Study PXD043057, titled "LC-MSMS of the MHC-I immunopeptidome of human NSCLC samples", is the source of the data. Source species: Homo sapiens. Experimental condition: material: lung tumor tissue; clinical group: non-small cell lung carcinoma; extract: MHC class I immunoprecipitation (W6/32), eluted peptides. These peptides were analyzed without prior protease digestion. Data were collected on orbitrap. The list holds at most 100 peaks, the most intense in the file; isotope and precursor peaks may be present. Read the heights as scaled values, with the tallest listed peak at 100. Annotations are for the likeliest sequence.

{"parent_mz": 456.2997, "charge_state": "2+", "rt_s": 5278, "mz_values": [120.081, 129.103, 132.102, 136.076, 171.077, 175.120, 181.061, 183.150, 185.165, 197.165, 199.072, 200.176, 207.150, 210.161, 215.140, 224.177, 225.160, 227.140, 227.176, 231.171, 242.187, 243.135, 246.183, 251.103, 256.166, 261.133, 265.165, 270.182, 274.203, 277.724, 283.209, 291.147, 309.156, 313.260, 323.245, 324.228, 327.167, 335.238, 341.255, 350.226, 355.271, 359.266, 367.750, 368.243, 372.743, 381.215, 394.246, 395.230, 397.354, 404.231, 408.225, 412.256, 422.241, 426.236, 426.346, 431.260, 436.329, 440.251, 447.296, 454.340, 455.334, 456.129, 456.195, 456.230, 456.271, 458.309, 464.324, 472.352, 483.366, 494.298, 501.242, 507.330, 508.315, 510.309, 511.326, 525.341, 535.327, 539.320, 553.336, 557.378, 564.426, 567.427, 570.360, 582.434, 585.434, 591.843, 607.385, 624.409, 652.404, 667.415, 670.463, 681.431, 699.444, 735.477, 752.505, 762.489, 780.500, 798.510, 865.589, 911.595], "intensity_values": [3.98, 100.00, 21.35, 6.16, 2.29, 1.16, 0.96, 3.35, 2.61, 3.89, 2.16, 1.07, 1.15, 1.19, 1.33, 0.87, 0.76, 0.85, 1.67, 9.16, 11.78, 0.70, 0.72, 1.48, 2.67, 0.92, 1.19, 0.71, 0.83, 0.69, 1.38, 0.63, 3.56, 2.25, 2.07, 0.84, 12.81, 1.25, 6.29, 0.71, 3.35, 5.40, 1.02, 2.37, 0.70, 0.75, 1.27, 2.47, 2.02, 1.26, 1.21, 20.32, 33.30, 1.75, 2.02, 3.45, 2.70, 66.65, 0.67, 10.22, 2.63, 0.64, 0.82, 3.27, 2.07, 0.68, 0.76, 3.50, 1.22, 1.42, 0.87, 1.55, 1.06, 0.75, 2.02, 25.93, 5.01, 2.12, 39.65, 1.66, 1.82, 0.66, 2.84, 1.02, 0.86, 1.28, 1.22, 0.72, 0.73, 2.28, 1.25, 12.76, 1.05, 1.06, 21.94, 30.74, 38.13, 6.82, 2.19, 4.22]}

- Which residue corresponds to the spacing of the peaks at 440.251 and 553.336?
  The residue mass of leucine or isoleucine (L/I) is 113.084, which matches the gap of 113.085.

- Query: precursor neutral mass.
  Multiplying (m/z − 1.00728) by 2 gives a neutral mass of 910.585 Da.

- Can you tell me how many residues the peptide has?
  Residue count: 8.

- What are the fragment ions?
  132.102 is y(1); 231.171 is y(2); 359.266 is y(3); 472.352 is y(4); 585.434 is y(5); 199.072 is b(2); 327.167 is b(3); 440.251 is b(4); 553.336 is b(5); 681.431 is b(6); 780.500 is b(7); 341.255 is y(3)-H2O; 454.340 is y(4)-H2O; 181.061 is b(2)-H2O; 309.156 is b(3)-H2O; 422.241 is b(4)-H2O; 535.327 is b(5)-H2O; 762.489 is b(7)-H2O; 171.077 is a(2); 412.256 is a(4); 525.341 is a(5); 752.505 is a(7); 447.296 is precursor-H2O²⁺; 911.595 is precursor; 227.176 is int IL; 242.187 is int KI; 355.271 is int KIL; 483.366 is int KILK

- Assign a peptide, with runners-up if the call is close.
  {"[Gln->pyro-Glu]-QSKILKVI": "99%"}

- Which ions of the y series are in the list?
  y1, y2, y3, y4 and y5.